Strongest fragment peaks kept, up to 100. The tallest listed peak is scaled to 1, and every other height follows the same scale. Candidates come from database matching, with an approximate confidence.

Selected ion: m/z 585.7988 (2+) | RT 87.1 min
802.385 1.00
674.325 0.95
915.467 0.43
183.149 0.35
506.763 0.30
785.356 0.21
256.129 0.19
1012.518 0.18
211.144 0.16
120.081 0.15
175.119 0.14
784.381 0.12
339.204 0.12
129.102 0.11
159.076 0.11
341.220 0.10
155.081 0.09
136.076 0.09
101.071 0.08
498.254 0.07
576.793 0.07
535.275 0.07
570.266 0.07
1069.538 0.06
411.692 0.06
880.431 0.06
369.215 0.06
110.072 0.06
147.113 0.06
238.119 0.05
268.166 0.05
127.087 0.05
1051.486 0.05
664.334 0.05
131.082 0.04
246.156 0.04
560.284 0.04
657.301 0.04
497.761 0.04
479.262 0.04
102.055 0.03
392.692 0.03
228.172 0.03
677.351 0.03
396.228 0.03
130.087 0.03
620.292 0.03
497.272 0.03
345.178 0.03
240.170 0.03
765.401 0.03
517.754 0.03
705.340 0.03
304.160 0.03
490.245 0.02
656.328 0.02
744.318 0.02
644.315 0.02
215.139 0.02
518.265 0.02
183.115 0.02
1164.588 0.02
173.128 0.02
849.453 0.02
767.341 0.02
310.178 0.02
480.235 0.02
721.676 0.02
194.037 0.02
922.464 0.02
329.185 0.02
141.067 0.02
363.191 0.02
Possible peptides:
1. TGPLQSPWER (very strong)
Modified residues: none
Chemical formula: C52H79N15O16
Theoretical neutral mass: 1169.5829 Da
Protein match: Assembly factor CBP4 (CBP4, P37267)
Residues: 80-89
Species: Saccharomyces cerevisiae
Precursor neutral mass: 1169.583 Da
Order not shown by the fragments: S6-P7
Ions assigned:
- y1, 175.119
- y2, 304.160
- y3, 490.245
- y5, 674.325
- y6, 802.385
- y7, 915.467
- y8, 1012.518
- y8++, 506.763
- y9, 1069.538
- y9++, 535.275
- b2, 159.076
- b3, 256.129
- b4, 369.215
- b5, 497.272
- y4-NH3, 570.266
- y5-NH3, 657.301
- y6-H2O, 784.381
- y6-NH3, 785.356
- y6-H2O++, 392.692
- y8-H2O++, 497.761
- y8-NH3++, 498.254
- b2-H2O, 141.067
- b3-H2O, 238.119
- b5-H2O, 479.262
- b7-NH3, 664.334
- a2, 131.082
- a4, 341.220
- precursor-H2O++, 576.793
- int. GP-CO, 127.087
- int. GP, 155.081
- int. PL-CO, 183.149
- int. PL, 211.144
- int. GPL, 268.166
- int. PLQ, 339.204
- Q immonium, 101.071
- E immonium, 102.055

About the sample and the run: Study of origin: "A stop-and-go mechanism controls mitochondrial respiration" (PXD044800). Origin (species): Saccharomyces cerevisiae. The sample: material: mitochondria. The proteins underwent trypsin digestion. Tandem mass spectra were obtained on Orbitrap Exploris 480.